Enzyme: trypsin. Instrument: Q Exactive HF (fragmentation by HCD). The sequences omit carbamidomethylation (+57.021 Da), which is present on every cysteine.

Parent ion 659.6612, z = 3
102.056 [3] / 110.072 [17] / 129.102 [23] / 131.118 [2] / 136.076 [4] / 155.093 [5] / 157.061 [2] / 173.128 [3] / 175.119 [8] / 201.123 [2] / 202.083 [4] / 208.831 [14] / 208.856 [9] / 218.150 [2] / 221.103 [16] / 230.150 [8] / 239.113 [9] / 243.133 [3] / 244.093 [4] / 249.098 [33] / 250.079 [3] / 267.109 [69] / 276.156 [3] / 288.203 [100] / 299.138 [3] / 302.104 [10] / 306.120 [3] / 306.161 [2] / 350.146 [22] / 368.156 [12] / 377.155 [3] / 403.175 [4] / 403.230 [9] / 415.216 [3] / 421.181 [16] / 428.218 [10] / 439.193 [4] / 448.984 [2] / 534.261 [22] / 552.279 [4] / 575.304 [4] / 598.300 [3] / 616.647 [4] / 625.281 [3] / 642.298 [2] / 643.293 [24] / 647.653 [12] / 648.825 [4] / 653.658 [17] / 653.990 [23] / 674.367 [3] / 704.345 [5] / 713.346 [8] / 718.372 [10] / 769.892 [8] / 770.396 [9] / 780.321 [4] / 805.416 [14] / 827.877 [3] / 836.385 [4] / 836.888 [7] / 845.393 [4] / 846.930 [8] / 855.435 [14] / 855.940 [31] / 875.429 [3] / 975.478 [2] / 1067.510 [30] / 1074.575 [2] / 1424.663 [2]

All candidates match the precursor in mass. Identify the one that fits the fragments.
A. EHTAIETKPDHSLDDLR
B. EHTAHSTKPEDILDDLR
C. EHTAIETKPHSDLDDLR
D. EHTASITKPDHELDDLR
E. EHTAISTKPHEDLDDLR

Choice A (EHTAIETKPDHSLDDLR).

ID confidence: almost certain, 99%
Fragment ions: y1+ 175.119; y2+ 288.203; y3+ 403.230; y6+ 718.372; y7+ 855.435; y7++ 428.218; y9+ 1067.510; y9++ 534.261; y10++ 598.300; y11++ 648.825; y12++ 713.346; y13++ 769.892; y14++ 805.416; y15++ 855.940; y16+++ 616.647; b2+ 267.109; b3+ 368.156; b4+ 439.193; b5+ 552.279; b15++ 845.393; y12-H2O++ 704.345; y15-H2O++ 846.930; b2-H2O+ 249.098; b3-H2O+ 350.146; b4-H2O+ 421.181; b15-H2O++ 836.385; b15-NH3++ 836.888; a1+ 102.056; a2+ 239.113; prec-H2O+++ 653.658; prec-NH3+++ 653.990; int(SL-CO) 173.128; int(SL) 201.123; int(TK) 230.150; int(IE) 243.133; int(TAIE) 415.216; imm(H) 110.072; y13++ isotope 770.396